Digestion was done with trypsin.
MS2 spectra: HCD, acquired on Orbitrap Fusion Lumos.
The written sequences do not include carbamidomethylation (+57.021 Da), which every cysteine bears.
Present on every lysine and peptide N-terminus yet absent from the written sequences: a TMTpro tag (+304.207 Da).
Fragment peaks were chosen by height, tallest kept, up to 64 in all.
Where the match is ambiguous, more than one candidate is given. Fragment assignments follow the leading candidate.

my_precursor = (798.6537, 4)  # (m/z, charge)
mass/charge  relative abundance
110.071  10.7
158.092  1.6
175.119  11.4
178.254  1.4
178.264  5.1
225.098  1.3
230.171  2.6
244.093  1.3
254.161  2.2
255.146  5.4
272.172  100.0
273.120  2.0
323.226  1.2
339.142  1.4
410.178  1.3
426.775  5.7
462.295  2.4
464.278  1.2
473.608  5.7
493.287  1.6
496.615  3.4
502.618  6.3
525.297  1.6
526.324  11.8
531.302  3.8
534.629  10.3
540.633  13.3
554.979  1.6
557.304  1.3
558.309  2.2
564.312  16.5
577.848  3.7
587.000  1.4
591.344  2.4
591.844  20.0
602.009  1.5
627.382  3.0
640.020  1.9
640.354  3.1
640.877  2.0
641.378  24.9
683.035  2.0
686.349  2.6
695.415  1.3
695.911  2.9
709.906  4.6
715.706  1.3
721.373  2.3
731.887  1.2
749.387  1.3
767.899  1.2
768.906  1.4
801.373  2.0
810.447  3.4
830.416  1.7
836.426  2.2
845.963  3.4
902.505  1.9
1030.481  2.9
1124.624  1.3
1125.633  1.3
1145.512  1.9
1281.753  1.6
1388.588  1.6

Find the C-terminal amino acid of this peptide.
The residue is arginine (R).

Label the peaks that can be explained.
175.119 y1 +R, 272.172 y2 +P, 557.304 y5 +LGD, 686.349 y6 +E, 801.373 y7 +D, 1030.481 y9 +TQ, 1145.512 y10 +D, 1388.588 y12 +NE, 426.775 b2++ +KD, 462.295 b3++ +A, 526.324 b4++ +Q, 591.844 b5++ +M, 1281.753 b6 +V, 641.378 b6++, 709.906 b7++ +H, 473.608 b7+++, 502.618 b8+++ +S, 810.447 b9++ +N, 540.633 b9+++, 845.963 b10++ +A, 564.312 b10+++, 902.505 b11++ +L, 602.009 b11+++, 640.020 b12+++ +N, 683.035 b13+++ +E, 721.373 b14+++ +D, 158.092 y1-NH3, 254.161 y2-H2O, 255.146 y2-NH3, 225.098 HS internal, 244.093 NE internal, 273.120 SNA internal, 339.142 HSN internal, 410.178 HSNA internal, 110.071 imm. H, 640.354 b12+++ 13C

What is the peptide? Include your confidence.
* KDAQMVHSNALNEDTQDELGDPR, very strong, 99%